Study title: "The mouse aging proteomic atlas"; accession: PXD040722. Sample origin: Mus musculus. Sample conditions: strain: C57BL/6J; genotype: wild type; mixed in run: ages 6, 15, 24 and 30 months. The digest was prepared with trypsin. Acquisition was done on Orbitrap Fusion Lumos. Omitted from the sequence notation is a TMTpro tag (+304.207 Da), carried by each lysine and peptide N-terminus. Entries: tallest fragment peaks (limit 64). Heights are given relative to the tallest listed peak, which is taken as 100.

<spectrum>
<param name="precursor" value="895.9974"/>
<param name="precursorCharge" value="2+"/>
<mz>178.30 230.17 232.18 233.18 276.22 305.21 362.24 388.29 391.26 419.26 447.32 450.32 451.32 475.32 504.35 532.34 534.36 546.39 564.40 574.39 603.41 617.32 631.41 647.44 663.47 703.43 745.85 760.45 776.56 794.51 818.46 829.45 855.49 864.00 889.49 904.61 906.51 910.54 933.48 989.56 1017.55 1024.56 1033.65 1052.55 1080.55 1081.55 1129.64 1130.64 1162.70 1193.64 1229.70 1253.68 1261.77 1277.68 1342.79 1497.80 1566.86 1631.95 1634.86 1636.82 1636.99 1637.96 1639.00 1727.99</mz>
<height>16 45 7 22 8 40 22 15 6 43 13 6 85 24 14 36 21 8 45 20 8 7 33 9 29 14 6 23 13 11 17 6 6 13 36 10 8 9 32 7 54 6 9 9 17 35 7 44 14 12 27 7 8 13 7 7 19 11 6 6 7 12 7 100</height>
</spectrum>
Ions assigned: 451.32 y1 +K | 362.24 b1 +G | 475.32 b2 +L | 574.39 b3 +V | 703.43 b4 +E | 818.46 b5 +D | 933.48 b6 +D | 1080.55 b7 +F | 1193.64 b8 +L | 534.36 y2-CH4SO | 647.44 y3-CH4SO | 794.51 y4-CH4SO | 1024.56 y6-CH4SO | 447.32 a2 | 546.39 a3 | 1052.55 a7 | 864.00 precursor-CH4SO(2+) | 305.21 whole tag
Candidate sequences:
1. GLVEDDFLM[Oxidation]K, probability 99%
Mods: oxidation on M9
Molecular formula: C68[13C]14H133N13[15N]4O24S
Calculated mass: 1789.9781 Da
Precursor mass error: +1.2 ppm
Share of listed intensity explained: 30%
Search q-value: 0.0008
Organism: Mus musculus
Measured neutral mass: 1789.980 Da
Order not fixed by the main ion series: none